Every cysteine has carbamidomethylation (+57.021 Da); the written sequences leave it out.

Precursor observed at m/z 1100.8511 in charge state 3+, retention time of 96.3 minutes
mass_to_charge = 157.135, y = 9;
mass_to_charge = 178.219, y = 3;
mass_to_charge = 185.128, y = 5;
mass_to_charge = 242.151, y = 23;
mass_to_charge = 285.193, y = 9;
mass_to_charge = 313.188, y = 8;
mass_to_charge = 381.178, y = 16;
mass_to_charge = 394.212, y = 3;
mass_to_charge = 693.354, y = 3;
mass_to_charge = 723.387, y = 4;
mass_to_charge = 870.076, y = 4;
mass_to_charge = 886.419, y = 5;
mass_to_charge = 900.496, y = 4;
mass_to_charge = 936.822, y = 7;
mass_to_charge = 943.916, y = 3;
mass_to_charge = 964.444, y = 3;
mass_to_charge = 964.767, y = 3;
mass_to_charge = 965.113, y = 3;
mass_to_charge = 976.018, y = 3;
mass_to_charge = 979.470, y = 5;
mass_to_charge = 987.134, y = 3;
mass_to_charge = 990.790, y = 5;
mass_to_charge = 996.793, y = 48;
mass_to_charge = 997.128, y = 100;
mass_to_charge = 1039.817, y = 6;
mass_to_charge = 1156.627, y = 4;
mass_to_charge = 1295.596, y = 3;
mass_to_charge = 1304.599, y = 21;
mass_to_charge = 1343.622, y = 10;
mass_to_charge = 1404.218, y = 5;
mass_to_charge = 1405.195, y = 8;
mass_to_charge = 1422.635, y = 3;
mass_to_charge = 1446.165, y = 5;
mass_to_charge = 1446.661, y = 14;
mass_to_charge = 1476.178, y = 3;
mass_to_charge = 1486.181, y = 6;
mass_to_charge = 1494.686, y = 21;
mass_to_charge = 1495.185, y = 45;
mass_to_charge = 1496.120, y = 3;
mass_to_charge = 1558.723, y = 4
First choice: no confident match
Precursor neutral mass: 3299.531 Da

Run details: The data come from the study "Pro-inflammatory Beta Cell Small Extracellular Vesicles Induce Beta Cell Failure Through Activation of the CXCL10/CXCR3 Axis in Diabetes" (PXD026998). Species: Mus musculus. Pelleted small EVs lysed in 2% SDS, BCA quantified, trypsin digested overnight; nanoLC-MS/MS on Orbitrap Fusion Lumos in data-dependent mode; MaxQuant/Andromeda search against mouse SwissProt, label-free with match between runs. Sample details: strain: MIN6; material: small extracellular vesicles from beta cells. Protein digestion was performed with trypsin. The spectra come from Orbitrap Fusion Lumos, and fragmentation was by HCD.